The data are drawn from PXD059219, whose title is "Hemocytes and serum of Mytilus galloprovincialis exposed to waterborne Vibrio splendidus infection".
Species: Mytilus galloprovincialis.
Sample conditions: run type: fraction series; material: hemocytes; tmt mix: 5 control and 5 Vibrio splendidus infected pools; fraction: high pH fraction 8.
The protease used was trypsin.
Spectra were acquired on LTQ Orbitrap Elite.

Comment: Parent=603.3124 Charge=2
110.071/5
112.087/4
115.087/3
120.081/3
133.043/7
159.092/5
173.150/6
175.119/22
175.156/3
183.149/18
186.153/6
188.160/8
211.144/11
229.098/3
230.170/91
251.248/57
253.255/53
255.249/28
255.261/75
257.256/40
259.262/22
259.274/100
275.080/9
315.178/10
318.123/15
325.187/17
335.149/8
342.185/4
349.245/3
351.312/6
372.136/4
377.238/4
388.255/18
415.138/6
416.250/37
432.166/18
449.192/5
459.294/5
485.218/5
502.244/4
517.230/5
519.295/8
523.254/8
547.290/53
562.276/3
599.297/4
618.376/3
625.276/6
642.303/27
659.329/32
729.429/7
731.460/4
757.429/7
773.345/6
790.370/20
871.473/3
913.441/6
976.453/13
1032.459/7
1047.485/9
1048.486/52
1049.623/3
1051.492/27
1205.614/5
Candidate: (tmt)-WMPLNC(cam)R (99%)
Mods: a TMT 6/10/11-plex tag on the N-terminus and carbamidomethylation on C6; Theoretical neutral mass: 1204.6048 Da; Mass error: +4.5 ppm; Bond coverage: 6 of 6; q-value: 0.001; Protein match: Metalloendopeptidase (MGAL_10B038792, A0A8B6CNH6); Measured neutral mass: 1204.610 Da; Residues whose order the peaks leave open: none
Peak assignments: 175.119 y1, 335.149 y2, 449.192 y3, 562.276 y4, 659.329 y5, 790.370 y6, 416.250 b1, 547.290 b2, 757.429 b4, 871.473 b5, 318.123 y2-NH3, 432.166 y3-NH3, 642.303 y5-NH3, 773.345 y6-NH3, 388.255 a1, 519.295 a2, 729.429 a4, 1205.614 prec, 325.187 internal PLN, 342.185 internal MPL, 485.218 internal PLNC(cam), 112.087 R-NH3 immonium, 133.043 C(cam) immonium, 159.092 W immonium, 230.170 cleaved tag